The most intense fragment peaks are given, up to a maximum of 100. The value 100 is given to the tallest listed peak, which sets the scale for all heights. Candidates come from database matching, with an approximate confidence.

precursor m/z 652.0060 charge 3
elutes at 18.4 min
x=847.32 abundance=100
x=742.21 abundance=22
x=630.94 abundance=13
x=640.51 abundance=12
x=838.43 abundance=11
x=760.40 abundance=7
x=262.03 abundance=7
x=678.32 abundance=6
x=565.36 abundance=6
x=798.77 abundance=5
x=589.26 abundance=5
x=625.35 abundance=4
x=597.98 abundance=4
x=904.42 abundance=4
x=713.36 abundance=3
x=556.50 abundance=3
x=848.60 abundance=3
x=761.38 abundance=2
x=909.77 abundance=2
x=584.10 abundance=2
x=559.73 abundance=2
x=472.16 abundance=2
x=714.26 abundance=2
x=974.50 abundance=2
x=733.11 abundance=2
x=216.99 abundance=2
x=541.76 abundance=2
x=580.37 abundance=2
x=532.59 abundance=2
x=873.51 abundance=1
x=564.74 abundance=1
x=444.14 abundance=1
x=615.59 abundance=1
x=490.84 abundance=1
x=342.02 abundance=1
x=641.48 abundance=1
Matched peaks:
760.40 → y7
974.50 → y9
556.50 → y10 2+
713.36 → y14 2+
742.21 → y15 2+
798.77 → y16 2+
847.32 → y17 2+
262.03 → b2
472.16 → b4
597.98 → b12 2+
640.51 → y12-H2O 2+
838.43 → y17-NH3 2+ or y17-H2O 2+
761.38 → y7 isotope
Putative peptide: M[+15.9949]NPIGAGSVHTLPSNTTLK - 0.99
Formula: C83H140N24O28S; Precursor error: -1.4 ppm; Cleavages seen: 7 of 18; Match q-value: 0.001; Observed mass: 1952.996 Da

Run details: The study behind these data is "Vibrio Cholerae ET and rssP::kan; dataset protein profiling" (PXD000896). The sample analysed here came from Vibrio cholerae. Pooled culture supernatants (20 µg protein) run on 10% Bis-Tris gel, cut into ten segments, reduced, alkylated, trypsin-digested; nanoLC-MS/MS on NanoAcquity with LTQ Orbitrap Velos, data-dependent top-15 acquisition. Sample details: strain: N16961 (El Tor O1); material: culture supernatant; genotype: wild type; medium: LB broth; fraction: gel segment 10. Protease: trypsin. Instrument: LTQ Orbitrap Velos. Fragment masses are of low resolution, good to about 0.5 m/z.